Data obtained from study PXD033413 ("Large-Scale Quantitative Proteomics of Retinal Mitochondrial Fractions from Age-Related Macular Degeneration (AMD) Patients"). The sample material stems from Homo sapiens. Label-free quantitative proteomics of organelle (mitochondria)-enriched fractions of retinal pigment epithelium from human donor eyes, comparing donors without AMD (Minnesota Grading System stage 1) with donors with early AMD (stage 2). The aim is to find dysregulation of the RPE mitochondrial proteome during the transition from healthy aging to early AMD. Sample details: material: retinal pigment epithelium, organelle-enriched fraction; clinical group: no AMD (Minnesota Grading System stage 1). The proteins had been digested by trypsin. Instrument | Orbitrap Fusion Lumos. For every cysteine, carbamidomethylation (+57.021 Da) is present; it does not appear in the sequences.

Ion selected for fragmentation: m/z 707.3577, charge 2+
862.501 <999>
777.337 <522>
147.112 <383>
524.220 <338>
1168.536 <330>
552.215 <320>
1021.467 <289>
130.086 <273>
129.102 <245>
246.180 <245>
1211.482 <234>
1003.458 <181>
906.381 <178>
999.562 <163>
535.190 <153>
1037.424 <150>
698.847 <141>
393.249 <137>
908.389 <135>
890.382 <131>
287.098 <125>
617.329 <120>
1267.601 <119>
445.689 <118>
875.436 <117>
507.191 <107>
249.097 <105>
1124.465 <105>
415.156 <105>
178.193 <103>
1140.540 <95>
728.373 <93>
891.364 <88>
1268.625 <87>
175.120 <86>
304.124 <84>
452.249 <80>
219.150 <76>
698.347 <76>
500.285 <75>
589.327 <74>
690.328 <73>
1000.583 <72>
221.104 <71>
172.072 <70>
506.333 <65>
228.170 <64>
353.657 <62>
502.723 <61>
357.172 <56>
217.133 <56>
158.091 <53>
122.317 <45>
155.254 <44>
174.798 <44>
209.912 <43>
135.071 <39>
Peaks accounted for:
129.102,y1-H2O
130.086,y1-NH3
147.112,y1
172.072,b2
228.170,y2-H2O
246.180,y2
287.098,b3
393.249,y3
415.156,b4
445.689,b9-H2O(2+)
500.285,y9(2+)
502.723,b10-NH3(2+)
506.333,y4
524.220,a5
535.190,b5-NH3
552.215,b5
617.329,int(PSATLF)
698.347,precursor-H2O(2+)
698.847,precursor-NH3(2+)
862.501,y8
890.382,b9-H2O
891.364,b9-NH3
908.389,b9
999.562,y9
1003.458,b10-H2O
1021.467,b10
1140.540,a11
1168.536,b11
1267.601,b12
Putative peptide: NGDQHPSATLFVK
Probability: 99%
Modifications: none; Intensity explained: 66%; Bonds covered: 8 of 12; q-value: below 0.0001; Protein: 1-phosphatidylinositol 4,5-bisphosphate phosphodiesterase delta-1 (PLCD1, P51178); Protein positions: 739-751; Protein's organism: Homo sapiens; Observed mass: 1412.701 Da; Stretches of unproven order: N1-G2, P6-T9